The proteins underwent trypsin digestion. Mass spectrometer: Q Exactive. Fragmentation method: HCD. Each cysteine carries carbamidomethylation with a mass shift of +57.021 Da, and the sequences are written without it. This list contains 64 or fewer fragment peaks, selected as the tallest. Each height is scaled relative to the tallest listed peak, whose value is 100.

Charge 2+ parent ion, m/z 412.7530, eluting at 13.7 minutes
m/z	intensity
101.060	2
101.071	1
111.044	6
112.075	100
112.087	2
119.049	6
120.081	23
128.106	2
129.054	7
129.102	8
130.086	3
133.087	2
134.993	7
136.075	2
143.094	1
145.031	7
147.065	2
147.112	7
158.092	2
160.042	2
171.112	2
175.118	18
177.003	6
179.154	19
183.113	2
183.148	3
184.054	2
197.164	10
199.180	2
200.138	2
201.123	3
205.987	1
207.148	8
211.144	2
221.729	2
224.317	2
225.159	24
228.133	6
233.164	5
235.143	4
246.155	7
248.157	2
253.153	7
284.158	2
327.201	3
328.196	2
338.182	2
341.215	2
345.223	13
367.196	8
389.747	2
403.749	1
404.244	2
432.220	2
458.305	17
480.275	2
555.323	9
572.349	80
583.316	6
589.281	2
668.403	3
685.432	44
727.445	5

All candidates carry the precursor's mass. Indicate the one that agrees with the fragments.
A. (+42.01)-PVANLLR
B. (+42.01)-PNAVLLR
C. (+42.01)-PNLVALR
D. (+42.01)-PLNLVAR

D, namely (+42.01)-PLNLVAR. The b and y ions that match come to 2 for A, 2 for B, 4 for C and 9 for D.

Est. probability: 99%
Fragment annotation: {"a1": 112.075, "y5": 572.349, "y6": 685.432, "a2": 225.159, "y1": 175.118, "y4": 458.305, "y3": 345.223, "y5-NH3": 555.323, "b3": 367.196, "b2": 253.153, "y2": 246.155, "internal LN": 228.133, "b2-H2O": 235.143, "y6-NH3": 668.403, "internal NLV": 327.201, "internal LN-CO": 200.138, "b4": 480.275, "internal VA": 171.112, "immonium R-NH3": 112.087, "internal LNL": 341.215, "y3-NH3": 328.196, "y1-NH3": 158.092, "prec-H2O++": 403.749}